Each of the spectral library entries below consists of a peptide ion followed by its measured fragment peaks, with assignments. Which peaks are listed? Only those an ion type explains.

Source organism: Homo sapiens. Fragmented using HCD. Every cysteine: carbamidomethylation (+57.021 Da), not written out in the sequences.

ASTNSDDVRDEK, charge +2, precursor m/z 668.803
129.102	71	y1-H2O
130.086	40	y1-NH3
131.082	37	a2
147.113	57	y1
159.076	46	b2
161.092	12	internal ST-CO
171.076	16	internal ST-H2O
189.087	18	internal ST
198.087	14	internal TN-H2O
202.081	12	internal NS
216.098	38	internal TN
242.114	46	b3-H2O
258.145	92	y2-H2O
276.155	81	y2
356.156	11	b4-H2O
391.181	14	y3
482.221	18	y8++
531.233	13	b10++
539.244	33	y9++
547.281	21	y4
580.762	23	y10-H2O++
581.261	38	y10-NH3++
589.767	51	y10++
624.772	12	y11-NH3++
633.282	39	y11++
646.352	90	y5
659.792	15	parent-H2O++
660.290	25	parent-NH3++
761.380	50	y6
876.406	45	y7
945.422	7	y8-H2O
946.414	14	b9
963.437	100	y8
1060.458	30	y9-NH3
1061.450	63	b10
1077.478	57	y9
1162.488	13	a11
1178.517	29	y10
1190.479	20	b11
Match probability: 0.99

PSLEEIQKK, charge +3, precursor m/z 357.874
129.103	39	y1-H2O
130.087	15	y1-NH3
147.113	21	y1
157.098	19	a2
167.082	12	b2-H2O
173.129	100	internal SL-CO
185.093	20	b2
201.124	30	internal SL
215.140	12	internal LE-CO
241.084	6	internal EE-H2O
242.151	9	internal IQ
243.135	12	internal LE
257.162	9	internal QK
257.198	4	y2-H2O
258.680	15	y4++
259.093	12	internal EE
275.209	25	y2
280.167	19	b3-H2O
298.177	17	b3
314.195	10	y5-H2O++
330.167	9	internal SLE
351.871	6	parent-H2O+++
354.168	5	internal LEE-H2O
372.178	11	internal LEE
378.718	15	y6-H2O++
385.257	26	y3-H2O
386.240	40	y3-NH3
387.722	8	y6++
399.225	7	a4
403.268	26	y3
409.211	4	b4-H2O
427.220	32	b4
444.265	20	y7++
459.210	8	internal SLEE
478.776	5	y8-H2O++
487.781	48	y8++
516.353	23	y4
528.270	6	a5
538.256	8	b5-H2O
556.263	30	b5
627.385	9	y5-H2O
645.395	30	y5
756.427	14	y6-H2O
774.438	60	y6
Match probability: 0.99

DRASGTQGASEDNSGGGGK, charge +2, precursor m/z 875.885
129.102	44	y1-H2O
130.086	23	y1-NH3
147.113	32	y1
186.123	13	y2-H2O
204.134	46	y2
255.108	8	b2-NH3
261.155	55	y3
318.176	53	y4
375.198	51	y5
462.230	58	y6
559.250	10	y7-NH3
576.271	78	y7
588.278	9	b6
691.300	15	y8
716.334	31	b7
818.370	67	y18++
820.340	9	y9
844.384	34	b9
866.878	56	parent-H2O++
867.375	84	parent-NH3++
867.875	100	parent-NH3++ isotope
907.364	30	y10
931.423	10	b10
1035.427	32	y12
1060.463	25	b11
1175.498	69	b12
1415.569	8	b15-H2O
Match probability: 0.99

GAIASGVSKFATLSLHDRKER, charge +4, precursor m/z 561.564
120.082	5	imm(F)
129.067	6	b2
157.134	4	internal AI-CO
175.120	4	y1
185.129	4	internal AI
187.145	21	internal TL-CO
197.129	3	internal TL-H2O
215.140	5	internal TL
216.135	3	internal SK
242.150	12	b3
294.684	3	y4++
313.188	4	b4
400.222	2	b5
520.788	6	y8++
529.548	8	y19++++
529.799	6	y19++++ isotope
557.060	4	parent-H2O++++
563.313	4	y14+++
577.322	3	y9++
596.338	3	y15+++
615.345	17	y16+++
627.850	8	y10++
644.356	60	y17+++
668.035	100	y18+++
705.730	35	y19+++
736.906	11	y12++
800.948	3	y13++
844.470	9	y14++
844.968	10	y14++ isotope
Match probability: 0.99